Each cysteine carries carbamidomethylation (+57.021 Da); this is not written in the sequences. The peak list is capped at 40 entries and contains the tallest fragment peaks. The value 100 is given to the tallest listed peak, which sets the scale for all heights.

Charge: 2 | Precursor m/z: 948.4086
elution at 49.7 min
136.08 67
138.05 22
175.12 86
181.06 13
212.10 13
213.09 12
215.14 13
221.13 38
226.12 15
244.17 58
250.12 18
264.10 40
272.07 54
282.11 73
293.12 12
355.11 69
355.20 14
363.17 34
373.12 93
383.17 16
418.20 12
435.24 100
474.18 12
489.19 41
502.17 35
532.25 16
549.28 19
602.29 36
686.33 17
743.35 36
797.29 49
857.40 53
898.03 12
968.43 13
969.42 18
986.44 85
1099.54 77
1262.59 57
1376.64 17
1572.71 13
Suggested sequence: [-17.0265]-QCTFNYLENGHNPYR
Reliability: secure, 99%
Mods: cyclisation to pyroglutamate on the N-terminus; Molecular formula: C83H114N24O26S; Error: -1.6 ppm; Matched intensity: 69%; Precursor neutral mass: 1894.803 Da; Stretches of unproven order: Q1-C2, P13-Y14
Fragment annotation: imm(Y) (136.08), y1 (175.12), internal-NP (212.10), b2 (272.07), b3-H2O (355.11), internal-TFN (363.17), b3 (373.12), y3-NH3 (418.20), y3 (435.24), b4-H2O (502.17), y4-NH3 (532.25), y4 (549.28), y5 (686.33), y6 (743.35), b6 (797.29), y7 (857.40), y8-H2O (968.43), y8-NH3 (969.42), y8 (986.44), y9 (1099.54), y10 (1262.59), y11 (1376.64)

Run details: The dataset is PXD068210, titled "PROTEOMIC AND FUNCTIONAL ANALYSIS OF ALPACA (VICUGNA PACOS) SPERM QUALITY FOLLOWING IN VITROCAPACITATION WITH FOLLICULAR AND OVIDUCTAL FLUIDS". Origin (species): Vicugna pacos. Sample conditions: material: follicular fluid; time: preovulatory (7-9 mm follicles). The digestion used trypsin. Instrument used: Q Exactive. Fragmentation used: HCD.